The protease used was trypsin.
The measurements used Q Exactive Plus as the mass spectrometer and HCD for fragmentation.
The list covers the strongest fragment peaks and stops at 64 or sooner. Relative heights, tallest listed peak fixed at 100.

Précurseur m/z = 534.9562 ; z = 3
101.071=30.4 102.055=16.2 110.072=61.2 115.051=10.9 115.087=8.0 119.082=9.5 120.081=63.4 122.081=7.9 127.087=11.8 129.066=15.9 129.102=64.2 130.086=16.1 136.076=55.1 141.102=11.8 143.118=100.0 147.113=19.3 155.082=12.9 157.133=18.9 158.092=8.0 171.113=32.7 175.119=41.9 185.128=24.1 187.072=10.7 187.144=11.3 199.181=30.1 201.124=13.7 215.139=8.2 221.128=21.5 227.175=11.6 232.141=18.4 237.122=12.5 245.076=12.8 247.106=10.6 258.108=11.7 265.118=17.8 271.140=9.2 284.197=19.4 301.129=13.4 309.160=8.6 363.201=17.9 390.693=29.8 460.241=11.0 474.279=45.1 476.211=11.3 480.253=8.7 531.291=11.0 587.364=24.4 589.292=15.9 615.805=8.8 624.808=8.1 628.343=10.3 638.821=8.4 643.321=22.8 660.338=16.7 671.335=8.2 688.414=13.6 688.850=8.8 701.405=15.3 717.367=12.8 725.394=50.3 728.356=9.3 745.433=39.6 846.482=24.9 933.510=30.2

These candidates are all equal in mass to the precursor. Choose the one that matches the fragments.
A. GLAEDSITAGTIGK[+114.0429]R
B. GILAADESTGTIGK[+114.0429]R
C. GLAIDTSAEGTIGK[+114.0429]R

Option B. b and y ions matched to peaks: 6 for A, 12 for B and 7 for C.

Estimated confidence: fairly high
Annotation: 102.055 is imm(E) | 143.118 is a2 | 158.092 is y1-NH3 | 171.113 is b2 | 175.119 is y1 | 258.108 is int AAD | 284.197 is b3 | 474.279 is y3 | 587.364 is y4 | 589.292 is y10^2+ | 615.805 is y11-H2O^2+ | 624.808 is y11^2+ | 660.338 is y12^2+ | 688.414 is y5 | 745.433 is y6 | 846.482 is y7 | 933.510 is y8